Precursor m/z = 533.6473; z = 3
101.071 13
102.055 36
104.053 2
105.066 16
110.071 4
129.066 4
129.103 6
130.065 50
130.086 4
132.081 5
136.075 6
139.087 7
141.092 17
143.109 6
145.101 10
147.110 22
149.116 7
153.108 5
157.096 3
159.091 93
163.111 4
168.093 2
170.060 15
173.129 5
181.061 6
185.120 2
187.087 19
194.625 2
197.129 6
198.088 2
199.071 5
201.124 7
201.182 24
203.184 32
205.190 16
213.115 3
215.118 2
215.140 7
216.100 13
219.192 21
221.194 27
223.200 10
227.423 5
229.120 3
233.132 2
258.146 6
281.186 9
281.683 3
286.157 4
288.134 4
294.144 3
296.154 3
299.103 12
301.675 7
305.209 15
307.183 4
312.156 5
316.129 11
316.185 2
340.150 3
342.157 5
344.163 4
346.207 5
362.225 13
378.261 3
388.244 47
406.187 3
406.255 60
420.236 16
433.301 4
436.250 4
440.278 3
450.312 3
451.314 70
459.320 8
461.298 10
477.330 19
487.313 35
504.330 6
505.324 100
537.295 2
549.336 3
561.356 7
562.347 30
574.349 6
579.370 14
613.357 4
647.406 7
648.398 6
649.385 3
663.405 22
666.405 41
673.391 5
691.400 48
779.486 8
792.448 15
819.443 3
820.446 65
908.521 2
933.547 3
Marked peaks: b2+ = 505.324, imm. W = 159.091, y1+ = 451.314, b4+ = 820.446, b1+ = 406.255, b3+ = 691.400, y3+ = 666.405, imm. E = 102.055, b2-H2O+ = 487.313, y2-NH3+ = 562.347, a3+ = 663.405, a2+ = 477.330, a4+ = 792.448, intact tag = 305.209, y2+ = 579.370, imm. Q = 101.071, y4+ = 779.486, int(IS) = 201.124, y3-H2O+ = 648.398, int(IS-CO) = 173.129, b3-H2O+ = 673.391, y1-H2O+ = 433.301, a1+ = 378.261, y3-NH3+ = 649.385, y5+ = 908.521
Candidate: [+304.2054]-TVWEISQK[+304.2054] [almost certain]
Elemental formula: C59[13C]14H119N17[15N]2O20
Intensity explained: 53%
Neutral mass: 1597.920 Da

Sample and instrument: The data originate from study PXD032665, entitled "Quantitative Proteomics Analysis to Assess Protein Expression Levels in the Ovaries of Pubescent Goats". Source species: Capra hircus. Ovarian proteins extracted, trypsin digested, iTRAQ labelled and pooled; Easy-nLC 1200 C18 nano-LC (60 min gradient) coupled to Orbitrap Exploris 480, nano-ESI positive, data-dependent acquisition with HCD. Sample details: strain: Anhui white goat; material: ovary; itraq mix: prepubertal and pubertal ovaries. Proteolytic enzyme: trypsin.